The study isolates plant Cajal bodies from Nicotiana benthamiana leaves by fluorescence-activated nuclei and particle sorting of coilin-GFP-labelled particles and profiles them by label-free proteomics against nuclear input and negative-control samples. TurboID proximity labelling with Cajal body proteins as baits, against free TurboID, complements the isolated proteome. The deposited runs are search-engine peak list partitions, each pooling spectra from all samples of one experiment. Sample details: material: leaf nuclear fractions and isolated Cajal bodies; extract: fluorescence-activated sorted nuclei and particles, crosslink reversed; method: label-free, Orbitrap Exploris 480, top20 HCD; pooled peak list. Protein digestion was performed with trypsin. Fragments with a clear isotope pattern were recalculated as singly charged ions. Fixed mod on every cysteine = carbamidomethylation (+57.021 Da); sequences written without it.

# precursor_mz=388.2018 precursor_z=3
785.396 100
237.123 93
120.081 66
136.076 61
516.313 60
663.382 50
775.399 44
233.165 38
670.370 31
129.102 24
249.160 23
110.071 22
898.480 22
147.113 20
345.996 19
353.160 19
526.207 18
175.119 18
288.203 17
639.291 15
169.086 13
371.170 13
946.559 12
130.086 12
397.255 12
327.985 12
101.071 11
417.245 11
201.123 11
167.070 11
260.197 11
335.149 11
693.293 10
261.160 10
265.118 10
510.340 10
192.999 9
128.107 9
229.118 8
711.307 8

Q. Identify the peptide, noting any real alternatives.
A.
* TYIDCLHLK - 99%

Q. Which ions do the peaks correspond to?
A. 147.113 = y1 | 260.197 = y2 | 397.255 = y3 | 510.340 = y4 | 670.370 = y5 | 785.396 = y6 | 898.480 = y7 | 265.118 = b2 | 129.102 = y1-H2O | 130.086 = y1-NH3 | 237.123 = a2 | 201.123 = ID-CO internal | 229.118 = ID internal | 526.207 = DCLH internal | 110.071 = immonium H | 136.076 = immonium Y

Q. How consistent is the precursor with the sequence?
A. The error is -1.4 ppm relative to the theoretical m/z of 388.2024.

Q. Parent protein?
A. DNA replication licensing factor MCM4 (LOC104234170, A0A1U7X577, Nicotiana sylvestris), residues 372 to 380 (shared; other genes: 2).